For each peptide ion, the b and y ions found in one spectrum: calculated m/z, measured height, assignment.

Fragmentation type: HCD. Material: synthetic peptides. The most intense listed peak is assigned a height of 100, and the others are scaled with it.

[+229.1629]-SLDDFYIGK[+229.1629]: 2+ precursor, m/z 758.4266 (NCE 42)
317.202 48 = b1 / 376.276 34 = y1 / 430.286 14 = b2 / 433.297 63 = y2 / 545.313 40 = b3 / 546.381 23 = y3 / 660.340 100 = b4 / 709.445 12 = y4 /
807.409 30 = b5 / 856.513 10 = y5 / 970.472 18 = b6 / 1083.556 4 = b7 / 1086.567 1 = y7 / 1199.651 1 = y8

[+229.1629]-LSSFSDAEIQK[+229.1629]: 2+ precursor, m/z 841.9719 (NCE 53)
343.254 100 = b1 / 376.276 35 = y1 / 430.286 71 = b2 / 504.334 17 = y2 / 517.318 41 = b3 / 617.418 4 = y3 / 664.387 12 = b4 / 751.419 7 = b5 /
866.446 59 = b6 / 937.483 6 = b7

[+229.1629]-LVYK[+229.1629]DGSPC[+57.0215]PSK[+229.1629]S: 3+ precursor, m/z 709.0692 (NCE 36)
324.200 3 = y4²⁺ / 343.254 43 = b1 / 404.215 3 = y5²⁺ / 442.323 28 = b2 / 452.742 8 = y6²⁺ / 463.308 11 = y2 / 481.826 9 = b4²⁺ / 539.339 100 = b5²⁺ /
550.340 8 = y3 / 567.850 20 = b6²⁺ / 605.386 10 = b3 / 611.366 51 = b7²⁺ / 647.393 81 = y4 / 659.892 3 = b8²⁺ / 739.908 21 = b9²⁺ / 760.911 8 = y10²⁺ /
807.423 9 = y5 / 831.950 4 = b11²⁺ / 842.442 16 = y11²⁺ / 891.977 16 = y12²⁺ / 904.476 37 = y6 / 991.508 5 = y7 / 1048.529 23 = y8 / 1077.671 5 = b5 /
1134.692 1 = b6 / 1163.556 5 = y9 / 1221.724 5 = b7

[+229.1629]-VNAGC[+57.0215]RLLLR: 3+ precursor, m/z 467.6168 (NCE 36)
175.119 100 = y1 / 257.689 1 = y4²⁺ / 288.203 19 = y2 / 329.239 21 = b1 / 335.740 4 = y5²⁺ / 401.287 29 = y3 / 415.755 3 = y6²⁺ / 443.282 57 = b2 /
444.240 35 = b6²⁺ / 479.784 8 = y8²⁺ / 500.782 34 = b7²⁺ / 536.806 21 = y9²⁺ / 557.324 67 = b8²⁺ / 571.340 36 = b4 / 613.866 32 = b9²⁺ / 731.371 7 = b5 /
1000.556 1 = b7 / 1072.604 3 = y9

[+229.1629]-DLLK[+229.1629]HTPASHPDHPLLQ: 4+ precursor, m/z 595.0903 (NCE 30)
147.076 81 = y1 / 260.160 35 = y2 / 345.197 20 = b1 / 389.581 9 = b6³⁺ / 410.222 3 = y7²⁺ / 445.611 5 = b8³⁺ / 458.281 7 = b2 / 464.815 8 = b4²⁺ /
470.297 12 = y4 / 520.308 14 = b10³⁺ / 533.345 8 = b5²⁺ / 583.869 21 = b6²⁺ / 636.688 100 = b13³⁺ / 667.913 8 = b8²⁺ / 669.039 23 = b14³⁺ / 706.734 74 = b15³⁺ /
711.429 10 = b9²⁺ / 744.428 30 = b16³⁺ / 779.959 14 = b10²⁺ / 819.436 15 = y7 / 885.999 6 = b12²⁺ / 954.528 7 = b13²⁺

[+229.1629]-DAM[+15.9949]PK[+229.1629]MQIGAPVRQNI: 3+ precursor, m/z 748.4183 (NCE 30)
345.197 100 = b1 / 638.843 100 = b7²⁺ / 695.385 50 = b8²⁺ / 726.426 50 = y6 / 759.415 100 = b10²⁺ / 840.993 100 = y13²⁺ / 854.484 100 = y8

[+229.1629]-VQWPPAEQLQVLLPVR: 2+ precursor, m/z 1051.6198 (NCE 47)
175.119 21 = y1 / 274.187 1 = y2 / 329.239 100 = b1 / 371.240 16 = y3 / 457.297 89 = b2 / 484.324 7 = y4 / 597.408 5 = y5 / 643.377 18 = b3 /
696.477 3 = y6 / 740.429 1 = b4 / 824.535 3 = y7 / 908.519 1 = b6 / 937.619 3 = y8 / 1037.562 3 = b7 / 1065.678 3 = y9 / 1165.620 1 = b8 /
1194.720 1 = y10 / 1265.758 2 = y11 / 1362.810 3 = y12 / 1459.863 4 = y13

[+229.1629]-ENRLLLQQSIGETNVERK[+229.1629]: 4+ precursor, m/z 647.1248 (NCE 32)
266.692 29 = y2²⁺ / 315.182 42 = b3²⁺ / 331.213 12 = y3²⁺ / 359.213 25 = b1 / 371.724 12 = b4²⁺ / 376.276 75 = y1 / 380.748 4 = y4²⁺ / 428.266 25 = b5²⁺ /
437.769 8 = y5²⁺ / 473.256 8 = b2 / 484.808 29 = b6²⁺ / 488.293 58 = y6²⁺ / 532.377 4 = y2 / 548.837 50 = b7²⁺ / 552.814 8 = y7²⁺ / 581.325 62 = y8²⁺ /
612.867 58 = b8²⁺ / 615.353 8 = y14³⁺ / 629.357 17 = b3 / 637.867 38 = y9²⁺ / 656.383 100 = b9²⁺

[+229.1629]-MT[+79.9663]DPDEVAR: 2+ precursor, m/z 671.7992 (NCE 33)
175.119 18 = y1 / 246.156 2 = y2 / 345.224 9 = y3 / 361.211 8 = b1 / 474.267 30 = y4 / 542.225 8 = b2 / 657.252 34 = b3 / 686.347 100 = y6 /
801.374 21 = y7 / 869.331 7 = b5 / 998.374 5 = b6 / 1168.479 2 = b8

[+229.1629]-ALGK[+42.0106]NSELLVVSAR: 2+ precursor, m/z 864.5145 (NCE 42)
175.119 55 = y1 / 246.156 9 = y2 / 301.207 100 = b1 / 333.188 18 = y3 / 414.291 32 = b2 / 432.257 15 = y4 / 471.313 20 = b3 / 486.272 6 = b7²⁺ /
531.325 10 = y5 / 542.814 3 = b8²⁺ / 641.418 17 = b4 / 644.409 13 = y6 / 755.461 15 = b5 / 757.493 15 = y7 / 842.493 8 = b6 / 886.536 4 = y8 /
971.536 28 = b7 / 973.568 9 = y9 / 1084.620 18 = b8 / 1087.611 10 = y10 / 1197.704 10 = b9 / 1257.716 3 = y11 / 1296.772 4 = b10 / 1314.738 15 = y12 /
1427.822 10 = y13

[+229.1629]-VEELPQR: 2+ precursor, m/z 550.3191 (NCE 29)
175.119 50 = y1 / 329.239 24 = b1 / 400.230 14 = y3 / 458.281 21 = b2 / 513.314 66 = y4 / 587.324 78 = b3 / 642.357 20 = y5 / 700.408 100 = b4 /
771.400 29 = y6 / 797.461 3 = b5 / 925.519 44 = b6